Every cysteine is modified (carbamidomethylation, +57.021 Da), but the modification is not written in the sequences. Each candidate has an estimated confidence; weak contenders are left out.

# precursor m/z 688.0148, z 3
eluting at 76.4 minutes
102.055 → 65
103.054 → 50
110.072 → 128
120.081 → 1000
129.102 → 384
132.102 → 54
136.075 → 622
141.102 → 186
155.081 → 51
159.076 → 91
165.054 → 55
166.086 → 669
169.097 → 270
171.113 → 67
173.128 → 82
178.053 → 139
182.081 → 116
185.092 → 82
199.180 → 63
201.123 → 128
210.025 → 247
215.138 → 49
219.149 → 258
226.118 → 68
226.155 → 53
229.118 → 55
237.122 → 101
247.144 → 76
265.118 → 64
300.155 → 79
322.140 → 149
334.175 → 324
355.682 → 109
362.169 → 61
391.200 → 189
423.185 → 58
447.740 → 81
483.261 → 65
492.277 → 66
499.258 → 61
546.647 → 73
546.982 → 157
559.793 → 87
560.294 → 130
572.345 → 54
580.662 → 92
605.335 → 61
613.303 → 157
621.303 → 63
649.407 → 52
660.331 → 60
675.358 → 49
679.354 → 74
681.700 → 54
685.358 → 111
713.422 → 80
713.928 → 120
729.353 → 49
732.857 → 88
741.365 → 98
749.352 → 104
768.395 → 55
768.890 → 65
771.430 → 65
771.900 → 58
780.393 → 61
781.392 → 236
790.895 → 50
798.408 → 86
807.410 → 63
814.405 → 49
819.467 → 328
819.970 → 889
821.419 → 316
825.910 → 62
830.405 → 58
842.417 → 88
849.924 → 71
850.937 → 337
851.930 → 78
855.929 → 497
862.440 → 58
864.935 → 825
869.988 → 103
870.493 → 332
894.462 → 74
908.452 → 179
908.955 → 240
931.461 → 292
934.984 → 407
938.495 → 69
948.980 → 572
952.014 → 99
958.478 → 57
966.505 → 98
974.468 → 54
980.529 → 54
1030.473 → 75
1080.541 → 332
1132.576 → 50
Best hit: FVDVQARDPERGSLASPAF, probability 0.99
Precursor error: -2.6 ppm
Explained intensity: 38%
Cleavages seen: 9 of 18
From protein: SH3 and multiple ankyrin repeat domains protein 3 (SHANK3, Q9BYB0)
Protein's organism: Homo sapiens
Measured neutral mass: 2061.023 Da
Peak labels:
166.086	y1+
237.122	y2+
334.175	y3+
850.937	y16++
908.452	y17++
247.144	b2+
362.169	b3+
660.331	b6+
931.461	b8+
729.353	b13++
821.419	b15++
864.935	b16++
948.980	b18++
842.417	y16-NH3++
855.929	b16-H2O++
219.149	a2+
102.055	imm(E)
120.081	imm(F)
908.955	y17++ isotope

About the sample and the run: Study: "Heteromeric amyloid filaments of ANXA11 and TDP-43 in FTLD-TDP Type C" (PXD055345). The sample analysed here came from Homo sapiens. Recorded for this sample: material: prefrontal cortex, sarkosyl-insoluble filament extract; clinical group: FTLD-TDP type C; extract: sarkosyl-insoluble, chymotrypsin digest; fraction: 4. Proteolysis: chymotrypsin. How were the spectra acquired? On Q Exactive Plus, using HCD.